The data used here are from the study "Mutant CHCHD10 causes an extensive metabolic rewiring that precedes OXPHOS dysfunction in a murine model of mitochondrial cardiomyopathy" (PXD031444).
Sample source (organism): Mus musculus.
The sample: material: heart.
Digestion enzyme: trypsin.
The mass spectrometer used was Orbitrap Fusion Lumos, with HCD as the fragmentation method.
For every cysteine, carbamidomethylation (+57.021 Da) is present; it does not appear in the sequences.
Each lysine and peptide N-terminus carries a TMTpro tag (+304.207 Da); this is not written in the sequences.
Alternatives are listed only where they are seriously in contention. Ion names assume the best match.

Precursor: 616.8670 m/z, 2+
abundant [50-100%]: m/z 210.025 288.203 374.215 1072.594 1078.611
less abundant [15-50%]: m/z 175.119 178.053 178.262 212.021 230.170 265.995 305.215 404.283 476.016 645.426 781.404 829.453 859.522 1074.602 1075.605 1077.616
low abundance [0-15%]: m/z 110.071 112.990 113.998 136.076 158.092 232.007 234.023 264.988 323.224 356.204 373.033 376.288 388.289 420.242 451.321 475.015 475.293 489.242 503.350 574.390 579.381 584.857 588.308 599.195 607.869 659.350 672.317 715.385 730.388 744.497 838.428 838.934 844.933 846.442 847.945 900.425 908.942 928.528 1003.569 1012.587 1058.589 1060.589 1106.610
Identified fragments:
| m/z | ion |
|---|---|
| 175.119 | y1 |
| 374.215 | y3 |
| 489.242 | y4 |
| 588.308 | y5 |
| 659.350 | y6 |
| 730.388 | y7 |
| 829.453 | y8 |
| 404.283 | b1 |
| 503.350 | b2 |
| 574.390 | b3 |
| 645.426 | b4 |
| 744.497 | b5 |
| 859.522 | b6 |
| 158.092 | y1-17 |
| 356.204 | y3-18 |
| 376.288 | a1 |
| 607.869 | p-18^2+ |
| 305.215 | intact tag |
Hits:
#1 VVAAVDQAR: 99%
Formula: C47[13C]7H94N14[15N]2O16
Calculated mass: 1231.7209 Da
Precursor error: -1.2 ppm
Share of listed intensity explained: 28%
Backbone bonds with an ion: 7 of 8
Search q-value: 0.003
Measured neutral mass: 1231.719 Da